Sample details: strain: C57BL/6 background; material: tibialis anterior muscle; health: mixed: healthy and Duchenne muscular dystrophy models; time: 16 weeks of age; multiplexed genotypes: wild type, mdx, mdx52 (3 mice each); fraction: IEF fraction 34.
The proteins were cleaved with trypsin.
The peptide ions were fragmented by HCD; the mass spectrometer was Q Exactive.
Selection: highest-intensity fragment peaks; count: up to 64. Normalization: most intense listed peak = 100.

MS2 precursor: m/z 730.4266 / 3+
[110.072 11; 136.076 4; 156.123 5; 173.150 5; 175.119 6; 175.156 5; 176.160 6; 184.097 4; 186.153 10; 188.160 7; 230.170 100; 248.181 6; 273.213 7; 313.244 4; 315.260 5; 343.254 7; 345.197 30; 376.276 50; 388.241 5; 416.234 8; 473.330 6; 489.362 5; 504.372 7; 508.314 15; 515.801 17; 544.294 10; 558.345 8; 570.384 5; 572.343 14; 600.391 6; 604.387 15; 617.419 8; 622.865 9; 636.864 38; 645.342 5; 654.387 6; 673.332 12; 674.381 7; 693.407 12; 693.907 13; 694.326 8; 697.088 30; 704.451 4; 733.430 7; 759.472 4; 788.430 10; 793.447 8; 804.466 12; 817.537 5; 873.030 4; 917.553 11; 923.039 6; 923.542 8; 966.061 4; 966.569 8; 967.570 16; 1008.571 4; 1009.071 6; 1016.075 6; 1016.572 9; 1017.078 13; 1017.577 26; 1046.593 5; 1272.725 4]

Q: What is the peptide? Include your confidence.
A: (tmt)-DAQEK(tmt)LELAEK(succ)K(tmt) 90%

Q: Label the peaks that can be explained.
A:
230.17: cleaved tag
376.28: y(1)
636.86: b(7)++
345.20: b(1)
515.80: b(5)++
604.39: y(2)
572.34: b(6)++
693.91: b(8)++ M+1
693.41: b(8)++
804.47: y(4)
673.33: b(4)
917.55: y(5)
544.29: b(3)
416.23: b(2)
923.54: y(11)++ M+1
793.45: b(10)++
733.43: y(3)
923.04: y(11)++
600.39: int. EK(tmt)L
388.24: a(2)
645.34: a(4)
1046.59: y(6)
1272.73: b(7)

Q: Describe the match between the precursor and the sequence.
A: Using the theoretical m/z of 730.4259, one obtains an error of +0.9 ppm.

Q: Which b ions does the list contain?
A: b1, b2, b3, b4, b5, b6, b7, b8 and b10.